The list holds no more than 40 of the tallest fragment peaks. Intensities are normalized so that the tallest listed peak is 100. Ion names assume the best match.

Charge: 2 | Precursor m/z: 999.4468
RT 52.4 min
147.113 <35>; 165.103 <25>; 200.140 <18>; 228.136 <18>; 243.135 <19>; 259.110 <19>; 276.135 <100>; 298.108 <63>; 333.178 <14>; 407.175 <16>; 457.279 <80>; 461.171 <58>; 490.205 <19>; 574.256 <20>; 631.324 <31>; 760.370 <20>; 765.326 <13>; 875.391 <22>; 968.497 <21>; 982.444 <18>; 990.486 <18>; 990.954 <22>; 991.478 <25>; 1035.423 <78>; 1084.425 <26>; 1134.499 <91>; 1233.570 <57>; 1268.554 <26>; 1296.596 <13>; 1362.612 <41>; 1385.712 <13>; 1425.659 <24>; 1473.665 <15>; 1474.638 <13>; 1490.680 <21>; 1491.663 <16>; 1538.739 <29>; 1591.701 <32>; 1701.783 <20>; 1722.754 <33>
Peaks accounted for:
| m/z | ion |
|---|---|
| 147.113 | y1 +K |
| 457.279 | y4 +PNV |
| 631.324 | y5 +C[Propionamide] |
| 760.370 | y6 +E |
| 875.391 | y7 +D |
| 1035.423 | y8 +C[Carbamidomethyl] |
| 1134.499 | y9 +V |
| 1233.570 | y10 +V |
| 1362.612 | y11 +E |
| 1490.680 | y12 +Q |
| 1591.701 | y13 +T |
| 1722.754 | y14 +M |
| 276.135 | b2 +FQ |
| 407.175 | b3 +M |
| 765.326 | b6 +TQE |
| 259.110 | b2-NH3 |
| 490.205 | b4-H2O |
Potential peptides:
1. FQMTQEVVC[Carbamidomethyl]DEC[Propionamide]PNVK (strong, 90%)
Chemical formula: C83H132N22O29S3 | Monoisotopic mass: 1996.8693 Da | Precursor neutral mass: 1996.879 Da

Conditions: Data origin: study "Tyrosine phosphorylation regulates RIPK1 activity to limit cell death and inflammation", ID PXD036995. Organism of origin: Homo sapiens. Conditions of this sample: strain: HEK293T; material: cells; genotype: overexpression of Flag-tagged human RIPK1; treatment: anti-Flag pull-down of Flag-RIPK1; extract: anti-Flag immunoprecipitate, in-gel tryptic digest. Digest: trypsin. The peptide ions were fragmented by HCD; the mass spectrometer was Orbitrap Fusion.